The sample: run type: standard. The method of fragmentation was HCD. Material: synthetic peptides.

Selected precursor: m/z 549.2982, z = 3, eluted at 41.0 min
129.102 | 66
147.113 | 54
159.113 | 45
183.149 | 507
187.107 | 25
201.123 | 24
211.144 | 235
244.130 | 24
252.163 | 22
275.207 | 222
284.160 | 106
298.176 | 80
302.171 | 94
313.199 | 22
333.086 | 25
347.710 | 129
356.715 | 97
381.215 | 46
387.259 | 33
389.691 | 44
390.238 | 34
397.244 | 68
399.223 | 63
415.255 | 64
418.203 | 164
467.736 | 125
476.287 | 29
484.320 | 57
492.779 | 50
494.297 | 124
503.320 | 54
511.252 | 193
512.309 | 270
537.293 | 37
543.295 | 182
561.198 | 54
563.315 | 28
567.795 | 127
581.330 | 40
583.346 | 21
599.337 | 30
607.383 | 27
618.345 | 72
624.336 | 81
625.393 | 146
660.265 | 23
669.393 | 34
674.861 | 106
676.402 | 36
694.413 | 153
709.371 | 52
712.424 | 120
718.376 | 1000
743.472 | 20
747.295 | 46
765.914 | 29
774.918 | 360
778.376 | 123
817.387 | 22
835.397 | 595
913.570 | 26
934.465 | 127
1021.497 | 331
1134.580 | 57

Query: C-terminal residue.
K = lysine.

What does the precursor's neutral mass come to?
(m/z − 1.00728) × 3 = 1644.873 Da.

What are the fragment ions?
147.113 y1
275.207 y2
390.238 y3
503.320 y4
252.163 y4²⁺
618.345 y5
778.376 y6
389.691 y6²⁺
835.397 y7
418.203 y7²⁺
934.465 y8
467.736 y8²⁺
1021.497 y9
511.252 y9²⁺
1134.580 y10
567.795 y10²⁺
624.336 y11²⁺
674.861 y12²⁺
718.376 y13²⁺
774.918 y14²⁺
211.144 b2
298.176 b3
399.223 b4
512.309 b5
625.393 b6
712.424 b7
129.102 y1-H2O
187.107 y3-NH3²⁺
817.387 y7-H2O
709.371 y13-H2O²⁺
765.914 y14-H2O²⁺
381.215 b4-H2O
494.297 b5-H2O
607.383 b6-H2O
694.413 b7-H2O
183.149 a2
543.295 precursor-H2O³⁺
201.123 internal-LS
244.130 internal-DK
284.160 internal-LST-H2O
302.171 internal-LST
333.086 internal-GC[Carbamidomethyl]D
415.255 internal-LSTL

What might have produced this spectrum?
PLSTLISVGC[Carbamidomethyl]DLDKK
Certainty: 99%
Alternative assignments: none

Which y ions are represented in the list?
y1, y2, y3, y4, y5, y6, y7, y8, y9, y10, y11, y12, y13 and y14.

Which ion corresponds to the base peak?
m/z 718.376: y13²⁺, the last 13 residues (STLISVGCDLDKK), charge 2+.

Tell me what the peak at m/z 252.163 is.
The ion observed at m/z 252.163 is y4²⁺. It represents the last 4 residues (LDKK), charge 2+.